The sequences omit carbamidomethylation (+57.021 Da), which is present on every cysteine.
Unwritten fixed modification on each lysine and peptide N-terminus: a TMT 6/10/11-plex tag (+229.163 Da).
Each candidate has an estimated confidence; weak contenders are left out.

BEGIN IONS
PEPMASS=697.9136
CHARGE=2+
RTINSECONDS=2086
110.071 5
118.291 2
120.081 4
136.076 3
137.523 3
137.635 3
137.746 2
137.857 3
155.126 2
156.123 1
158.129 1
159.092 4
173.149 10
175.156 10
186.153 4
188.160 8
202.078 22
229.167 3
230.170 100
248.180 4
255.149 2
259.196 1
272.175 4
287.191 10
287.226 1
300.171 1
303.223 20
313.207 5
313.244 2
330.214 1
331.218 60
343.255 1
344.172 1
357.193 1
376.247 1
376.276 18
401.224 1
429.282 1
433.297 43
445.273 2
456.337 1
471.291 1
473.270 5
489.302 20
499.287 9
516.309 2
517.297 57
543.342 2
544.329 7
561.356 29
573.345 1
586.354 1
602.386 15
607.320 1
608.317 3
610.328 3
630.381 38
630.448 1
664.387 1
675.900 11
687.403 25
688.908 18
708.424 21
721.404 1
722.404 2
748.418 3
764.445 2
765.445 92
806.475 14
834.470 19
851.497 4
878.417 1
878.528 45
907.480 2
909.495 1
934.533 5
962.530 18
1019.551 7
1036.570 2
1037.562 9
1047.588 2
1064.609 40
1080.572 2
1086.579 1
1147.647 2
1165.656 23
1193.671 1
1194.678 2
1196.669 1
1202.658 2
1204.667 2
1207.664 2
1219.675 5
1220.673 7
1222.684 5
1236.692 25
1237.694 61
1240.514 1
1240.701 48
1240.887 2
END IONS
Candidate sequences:
- TWLGFQGK (firm, 99%)
Mods: only the fixed ones | Molecular formula: C61[13C]8H105N13[15N]2O15 | Theoretical neutral mass: 1393.8124 Da | Intensity explained: 67% | Cleavages seen: 7 of 7 | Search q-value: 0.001
Peaks accounted for: 376.276 y1, 433.297 y2, 561.356 y3, 708.424 y4, 765.445 y5, 878.528 y6, 1064.609 y7, 331.218 b1, 517.297 b2, 630.381 b3, 687.403 b4, 834.470 b5, 962.530 b6, 1019.551 b7, 543.342 y3-H2O, 544.329 y3-NH3, 748.418 y5-NH3, 1047.588 y7-NH3, 499.287 b2-H2O, 303.223 a1, 489.302 a2, 602.386 a3, 806.475 a5, 934.533 a6, 688.908 precursor-H2O++, 272.175 internal WL-CO, 300.171 internal WL, 357.193 internal WLG, 120.081 Imm-F, 159.092 Imm-W, 230.170 whole tag

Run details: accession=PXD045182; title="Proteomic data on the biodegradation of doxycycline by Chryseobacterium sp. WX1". This one is from Chryseobacterium sp. P567. The enzyme used for digestion was trypsin. Instrument = Orbitrap Exploris 480; fragmentation = HCD.